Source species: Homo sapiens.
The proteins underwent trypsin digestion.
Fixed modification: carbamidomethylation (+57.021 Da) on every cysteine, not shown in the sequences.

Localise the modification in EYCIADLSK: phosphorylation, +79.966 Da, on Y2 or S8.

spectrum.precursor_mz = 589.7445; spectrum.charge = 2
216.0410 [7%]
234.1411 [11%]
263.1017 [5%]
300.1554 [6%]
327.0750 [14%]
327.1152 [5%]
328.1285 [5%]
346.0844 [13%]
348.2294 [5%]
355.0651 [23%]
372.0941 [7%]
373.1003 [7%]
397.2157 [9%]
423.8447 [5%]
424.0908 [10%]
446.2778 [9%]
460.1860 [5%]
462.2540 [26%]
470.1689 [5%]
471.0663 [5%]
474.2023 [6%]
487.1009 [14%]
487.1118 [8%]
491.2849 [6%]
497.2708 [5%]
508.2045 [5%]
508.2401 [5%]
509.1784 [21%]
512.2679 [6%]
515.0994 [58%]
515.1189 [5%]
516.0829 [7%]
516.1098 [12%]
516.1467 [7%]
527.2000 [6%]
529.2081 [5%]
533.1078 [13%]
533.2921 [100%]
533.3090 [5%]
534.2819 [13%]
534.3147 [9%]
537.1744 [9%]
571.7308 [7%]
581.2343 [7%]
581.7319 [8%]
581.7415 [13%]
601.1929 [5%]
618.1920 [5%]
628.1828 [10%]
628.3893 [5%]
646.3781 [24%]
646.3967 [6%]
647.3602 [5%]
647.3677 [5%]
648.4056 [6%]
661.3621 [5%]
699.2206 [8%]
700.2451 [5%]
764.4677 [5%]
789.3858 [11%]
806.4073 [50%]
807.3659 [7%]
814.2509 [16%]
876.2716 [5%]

Agreement with y4 at 462.2540, y5 at 533.2921 and y7 at 806.4073 is found for Y2 but not for S8. Result: site Y2, EY(+79.97)CIADLSK.

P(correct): 99%
Peak identities:
* 533.29 = y5
* 515.10 = b3-H2O
* 806.41 = y7
* 462.25 = y4
* 646.38 = y6
* 355.07 = b2-H2O
* 814.25 = b6-H2O
* 533.11 = b3
* 234.14 = y2
* 789.39 = y7-NH3
* 628.18 = b4-H2O
* 699.22 = b5-H2O
* 581.73 = parent-NH3(2+)+i
* 581.23 = parent-NH3(2+)
* 216.04 = imm. Y(ph)
* 300.16 = int(IAD)
* 460.19 = int(CIAD)